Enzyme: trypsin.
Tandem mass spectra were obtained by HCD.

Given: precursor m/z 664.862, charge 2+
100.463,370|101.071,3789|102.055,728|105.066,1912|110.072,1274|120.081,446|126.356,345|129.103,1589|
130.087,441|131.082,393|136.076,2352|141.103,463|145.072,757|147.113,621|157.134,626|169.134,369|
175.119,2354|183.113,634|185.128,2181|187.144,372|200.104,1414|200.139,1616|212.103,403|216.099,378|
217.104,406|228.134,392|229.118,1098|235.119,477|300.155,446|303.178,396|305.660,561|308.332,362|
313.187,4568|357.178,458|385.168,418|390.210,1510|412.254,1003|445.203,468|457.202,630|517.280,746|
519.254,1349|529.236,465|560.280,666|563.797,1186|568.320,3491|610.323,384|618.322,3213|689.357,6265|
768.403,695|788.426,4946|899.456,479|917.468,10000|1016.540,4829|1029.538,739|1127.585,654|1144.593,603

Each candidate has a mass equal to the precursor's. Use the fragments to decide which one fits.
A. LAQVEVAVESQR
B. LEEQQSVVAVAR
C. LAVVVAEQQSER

It's A: LAQVEVAVESQR. Compare the matched b and y ions: 13 for A, 1 for B and 4 for C.

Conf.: 99%
Identified fragments: 101.071 = imm. Q, 102.055 = imm. E, 157.134 = a2, 175.119 = y1, 185.128 = b2, 200.104 = internal AQ, 200.139 = internal QV-CO, 216.099 = internal SQ, 228.134 = internal QV, 229.118 = internal VE, 300.155 = internal EVA, 303.178 = y2, 313.187 = b3, 357.178 = internal QVE, 390.210 = y3, 412.254 = b4, 519.254 = y4, 563.797 = y10-H2O 2+, 618.322 = y5, 689.357 = y6, 788.426 = y7, 899.456 = y8-H2O, 917.468 = y8, 1016.540 = y9, 1144.593 = y10